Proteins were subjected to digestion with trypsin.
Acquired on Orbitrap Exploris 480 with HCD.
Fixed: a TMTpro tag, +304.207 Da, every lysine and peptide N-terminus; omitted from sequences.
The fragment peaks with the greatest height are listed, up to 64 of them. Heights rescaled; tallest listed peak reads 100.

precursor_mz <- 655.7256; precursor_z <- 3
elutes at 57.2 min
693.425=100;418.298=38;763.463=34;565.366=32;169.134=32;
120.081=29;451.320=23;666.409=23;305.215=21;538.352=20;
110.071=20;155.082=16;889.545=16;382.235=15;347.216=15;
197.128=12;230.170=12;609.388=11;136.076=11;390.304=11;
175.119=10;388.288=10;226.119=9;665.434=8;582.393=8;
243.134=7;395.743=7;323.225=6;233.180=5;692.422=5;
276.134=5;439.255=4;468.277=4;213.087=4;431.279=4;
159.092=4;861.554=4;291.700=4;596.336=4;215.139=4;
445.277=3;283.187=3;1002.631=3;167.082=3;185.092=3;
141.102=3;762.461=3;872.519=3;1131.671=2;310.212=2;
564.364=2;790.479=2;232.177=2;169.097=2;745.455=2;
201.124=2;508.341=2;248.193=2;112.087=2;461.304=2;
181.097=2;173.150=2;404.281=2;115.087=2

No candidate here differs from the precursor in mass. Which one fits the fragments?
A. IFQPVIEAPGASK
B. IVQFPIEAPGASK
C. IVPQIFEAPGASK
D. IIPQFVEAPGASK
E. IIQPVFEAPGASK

The answer is A.

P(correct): 99%
Fragment ions: 451.320 y1, 538.352 y2, 609.388 y3, 666.409 y4, 763.463 y5, 382.235 y5²⁺, 418.298 b1, 565.366 b2, 693.425 b3, 790.479 b4, 889.545 b5, 1002.631 b6, 1131.671 b7, 745.455 y5-H2O, 872.519 b5-NH3, 390.304 a1, 665.434 a3, 861.554 a5, 141.102 int(AP-CO), 155.082 int(PG), 169.097 int(AP), 169.134 int(PV-CO), 197.128 int(PV), 215.139 int(IE-CO), 226.119 int(QP), 243.134 int(IE), 276.134 int(FQ), 310.212 int(PVI), 439.255 int(PVIE), 120.081 imm(F), 305.215 intact tag